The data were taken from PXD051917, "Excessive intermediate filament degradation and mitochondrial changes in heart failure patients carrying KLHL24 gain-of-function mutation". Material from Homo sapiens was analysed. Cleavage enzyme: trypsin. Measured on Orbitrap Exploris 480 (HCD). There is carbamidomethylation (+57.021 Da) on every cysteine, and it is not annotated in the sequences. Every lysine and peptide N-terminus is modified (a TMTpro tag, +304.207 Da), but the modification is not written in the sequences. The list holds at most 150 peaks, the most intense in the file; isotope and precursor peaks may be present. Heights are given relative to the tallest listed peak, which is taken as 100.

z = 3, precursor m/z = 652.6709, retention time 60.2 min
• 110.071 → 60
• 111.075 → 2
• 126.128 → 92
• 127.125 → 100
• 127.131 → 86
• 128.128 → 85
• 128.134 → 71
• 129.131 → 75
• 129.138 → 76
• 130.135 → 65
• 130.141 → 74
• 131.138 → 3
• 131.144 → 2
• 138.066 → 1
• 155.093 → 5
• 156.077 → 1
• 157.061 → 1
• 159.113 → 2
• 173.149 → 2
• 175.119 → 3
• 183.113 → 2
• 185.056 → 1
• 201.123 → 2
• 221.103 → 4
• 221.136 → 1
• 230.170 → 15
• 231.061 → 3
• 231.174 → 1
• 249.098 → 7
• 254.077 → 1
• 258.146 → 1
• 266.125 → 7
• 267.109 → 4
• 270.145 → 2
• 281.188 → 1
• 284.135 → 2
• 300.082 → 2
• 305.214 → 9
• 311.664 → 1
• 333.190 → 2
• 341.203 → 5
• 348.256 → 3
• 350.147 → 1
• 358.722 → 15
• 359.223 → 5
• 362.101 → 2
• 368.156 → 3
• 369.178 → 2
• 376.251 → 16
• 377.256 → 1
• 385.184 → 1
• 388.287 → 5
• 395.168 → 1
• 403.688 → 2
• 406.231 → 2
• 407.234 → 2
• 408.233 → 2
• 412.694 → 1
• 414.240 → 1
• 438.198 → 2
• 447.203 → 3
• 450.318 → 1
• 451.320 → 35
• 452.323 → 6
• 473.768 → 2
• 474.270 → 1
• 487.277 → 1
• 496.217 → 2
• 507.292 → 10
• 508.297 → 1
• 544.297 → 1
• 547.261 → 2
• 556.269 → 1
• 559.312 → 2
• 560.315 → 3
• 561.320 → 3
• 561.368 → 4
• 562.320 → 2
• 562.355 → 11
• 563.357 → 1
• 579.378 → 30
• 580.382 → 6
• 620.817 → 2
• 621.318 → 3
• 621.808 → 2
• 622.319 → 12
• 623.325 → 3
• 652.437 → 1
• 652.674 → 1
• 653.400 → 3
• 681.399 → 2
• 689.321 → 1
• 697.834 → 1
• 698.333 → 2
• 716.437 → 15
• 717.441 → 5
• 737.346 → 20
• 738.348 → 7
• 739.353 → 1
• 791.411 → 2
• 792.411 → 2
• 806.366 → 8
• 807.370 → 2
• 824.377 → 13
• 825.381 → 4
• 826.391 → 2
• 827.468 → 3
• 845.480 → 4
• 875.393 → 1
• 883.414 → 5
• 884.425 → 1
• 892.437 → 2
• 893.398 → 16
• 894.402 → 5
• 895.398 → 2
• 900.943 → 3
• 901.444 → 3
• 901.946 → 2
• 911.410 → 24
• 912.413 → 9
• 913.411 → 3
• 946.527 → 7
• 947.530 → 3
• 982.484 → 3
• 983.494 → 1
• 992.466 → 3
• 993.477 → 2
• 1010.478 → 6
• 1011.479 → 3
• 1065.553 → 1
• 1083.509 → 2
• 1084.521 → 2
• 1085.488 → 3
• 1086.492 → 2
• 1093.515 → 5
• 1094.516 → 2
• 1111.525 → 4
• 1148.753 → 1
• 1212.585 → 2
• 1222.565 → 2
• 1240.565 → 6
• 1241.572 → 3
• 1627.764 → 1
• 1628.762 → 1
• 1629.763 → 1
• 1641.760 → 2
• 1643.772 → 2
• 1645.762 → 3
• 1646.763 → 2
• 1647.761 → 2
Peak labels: 451.320 [y1], 579.378 [y2], 716.437 [y3], 358.722 [y3(2+)], 845.480 [y4], 946.527 [y5], 473.768 [y5(2+)], 376.251 [b1], 507.292 [b2], 622.319 [b3], 737.346 [b4], 824.377 [b5], 911.410 [b6], 1010.478 [b7], 1111.525 [b8], 1240.565 [b9], 689.321 [b10(2+)], 561.368 [y2-18], 562.355 [y2-17], 827.468 [y4-18], 414.240 [y4-18(2+)], 806.366 [b5-18], 893.398 [b6-18], 992.466 [b7-18], 1093.515 [b8-18], 1222.565 [b9-18], 348.256 [a1], 883.414 [a6], 982.484 [a7], 652.674 [parent(3+)], 183.113 [VT-18 internal], 201.123 [VT internal], 231.061 [DD internal], 249.098 [EH-18 internal], 266.125 [HQ internal], 267.109 [EH internal], 350.147 [TEH-18 internal], 362.101 [MDD internal], 368.156 [TEH internal], 395.168 [EHQ internal], 496.217 [TEHQ internal], 110.071 [imm. H], 305.214 [tag ion], 126.128 [tag reporter], 127.125 [tag reporter], 127.131 [tag reporter], 128.128 [tag reporter], 128.134 [tag reporter], 129.131 [tag reporter], 129.138 [tag reporter], 130.135 [tag reporter], 130.141 [tag reporter], 131.138 [tag reporter], 131.144 [tag reporter], 111.075 [imm. H 13C], 359.223 [y3(2+) 13C], 377.256 [b1 13C], 452.323 [y1 13C], 474.270 [y5(2+) 13C], 508.297 [b2 13C], 563.357 [y2-17 13C], 580.382 [y2 13C], 623.325 [b3 13C], 717.441 [y3 13C], 738.348 [b4 13C], 739.353 [b4 13C2], 807.370 [b5-18 13C], 825.381 [b5 13C], 826.391 [b5 13C2], 884.425 [a6 13C], 894.402 [b6-18 13C], 895.398 [b6-18 13C2], 912.413 [b6 13C], 913.411 [b6 13C2], 947.530 [y5 13C], 983.494 [a7 13C], 993.477 [b7-18 13C], 1011.479 [b7 13C], 1094.516 [b8-18 13C], 1241.572 [b9 13C]
Peptide call: AMDDSSVTEHQK
How sure: 99%
Modifications: only the fixed ones; Chemical formula: C69[13C]14H136N18[15N]4O29S; Precursor mass error: -0.3 ppm; Explained intensity: 89%; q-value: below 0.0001; Protein match: Carnitine O-acetyltransferase (CRAT, P43155); Taxon: Homo sapiens